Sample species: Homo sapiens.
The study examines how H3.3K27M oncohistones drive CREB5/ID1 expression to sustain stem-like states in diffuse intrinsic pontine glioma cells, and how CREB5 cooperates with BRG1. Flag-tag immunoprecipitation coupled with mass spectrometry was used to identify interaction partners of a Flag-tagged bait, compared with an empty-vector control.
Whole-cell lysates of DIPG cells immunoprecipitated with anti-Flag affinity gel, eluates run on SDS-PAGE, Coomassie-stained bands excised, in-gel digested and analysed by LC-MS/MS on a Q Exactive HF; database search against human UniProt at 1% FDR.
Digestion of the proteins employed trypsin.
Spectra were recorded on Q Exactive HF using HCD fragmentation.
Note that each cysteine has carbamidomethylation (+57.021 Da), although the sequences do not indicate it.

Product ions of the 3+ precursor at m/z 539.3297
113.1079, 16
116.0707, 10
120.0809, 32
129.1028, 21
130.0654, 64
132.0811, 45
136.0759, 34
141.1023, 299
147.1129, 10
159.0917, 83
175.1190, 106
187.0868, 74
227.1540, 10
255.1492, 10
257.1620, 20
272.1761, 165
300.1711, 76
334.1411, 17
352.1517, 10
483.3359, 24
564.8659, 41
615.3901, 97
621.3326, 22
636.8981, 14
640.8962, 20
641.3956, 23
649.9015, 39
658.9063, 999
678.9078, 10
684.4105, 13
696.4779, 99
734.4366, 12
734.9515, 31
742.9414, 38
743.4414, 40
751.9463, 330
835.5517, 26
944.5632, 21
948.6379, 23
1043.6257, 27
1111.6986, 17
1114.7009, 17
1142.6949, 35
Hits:
1. LWSTYLRPLLVVR 99%
Modifications: none
Formula: C78H126N20O17
Calculated mass: 1614.9610 Da
Precursor mass error: +3.9 ppm
Share of listed intensity explained: 73%
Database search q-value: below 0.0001
Organism: Homo sapiens
Residues the ladder does not order: L6-R7, P8-V12
Annotated peaks: 175.1190 y1, 696.4779 y6, 483.3359 y8²⁺, 564.8659 y9²⁺, 615.3901 y10²⁺, 658.9063 y11²⁺, 751.9463 y12²⁺, 300.1711 b2, 257.1620 y2-NH3, 835.5517 y7-NH3, 948.6379 y8-NH3, 1111.6986 y9-NH3, 649.9015 y11-H2O²⁺, 742.9414 y12-H2O²⁺, 272.1761 a2, 334.1411 internal-STY-H2O, 352.1517 internal-STY, 136.0759 Imm-Y, 159.0917 Imm-W, 743.4414 y12-H2O²⁺+i